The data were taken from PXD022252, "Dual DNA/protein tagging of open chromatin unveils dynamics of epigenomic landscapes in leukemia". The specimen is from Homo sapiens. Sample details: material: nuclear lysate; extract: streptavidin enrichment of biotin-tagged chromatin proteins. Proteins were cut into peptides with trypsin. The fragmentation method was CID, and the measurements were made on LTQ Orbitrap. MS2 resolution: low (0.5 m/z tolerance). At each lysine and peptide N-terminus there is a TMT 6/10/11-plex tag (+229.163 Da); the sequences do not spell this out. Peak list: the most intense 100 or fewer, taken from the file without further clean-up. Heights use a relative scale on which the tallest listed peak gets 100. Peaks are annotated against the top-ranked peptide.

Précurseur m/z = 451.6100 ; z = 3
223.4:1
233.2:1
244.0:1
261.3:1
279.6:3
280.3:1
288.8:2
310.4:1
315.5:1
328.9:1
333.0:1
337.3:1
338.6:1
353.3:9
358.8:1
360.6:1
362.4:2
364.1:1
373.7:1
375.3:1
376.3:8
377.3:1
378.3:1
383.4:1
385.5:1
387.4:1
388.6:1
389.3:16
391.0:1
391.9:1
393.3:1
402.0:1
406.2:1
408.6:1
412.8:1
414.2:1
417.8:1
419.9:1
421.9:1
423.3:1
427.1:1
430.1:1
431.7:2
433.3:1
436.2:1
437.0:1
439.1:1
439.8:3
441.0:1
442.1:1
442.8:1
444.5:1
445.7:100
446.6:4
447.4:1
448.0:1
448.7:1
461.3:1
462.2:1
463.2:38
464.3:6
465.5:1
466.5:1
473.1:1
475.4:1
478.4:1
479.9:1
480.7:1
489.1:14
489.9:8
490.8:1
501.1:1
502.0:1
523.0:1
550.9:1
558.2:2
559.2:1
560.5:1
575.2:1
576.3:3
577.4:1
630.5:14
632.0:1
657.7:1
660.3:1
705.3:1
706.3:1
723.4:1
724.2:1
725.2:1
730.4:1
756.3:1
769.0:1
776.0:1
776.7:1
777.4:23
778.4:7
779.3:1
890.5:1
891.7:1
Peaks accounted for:
463.2  y2
777.4  b5
389.3  b5^2
489.1  b7^2
630.5  b4
353.3  y4-H2O^2
376.3  y1
778.4  b5 isotope
464.3  y2 isotope
576.3  y3
558.2  y3-H2O
362.4  y4^2
377.3  y1 isotope
577.4  y3 isotope
559.2  y3-H2O isotope
Candidate peptides:
* TAVEFLSK (very strong)
Elemental formula: C57[13C]8H107N11[15N]2O17 | Calculated monoisotopic mass: 1351.8117 Da | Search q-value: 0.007 | Protein match: ATP-dependent RNA helicase DHX30 (DHX30, Q7L2E3) | Residues: 831-838 | Measured neutral mass: 1351.808 Da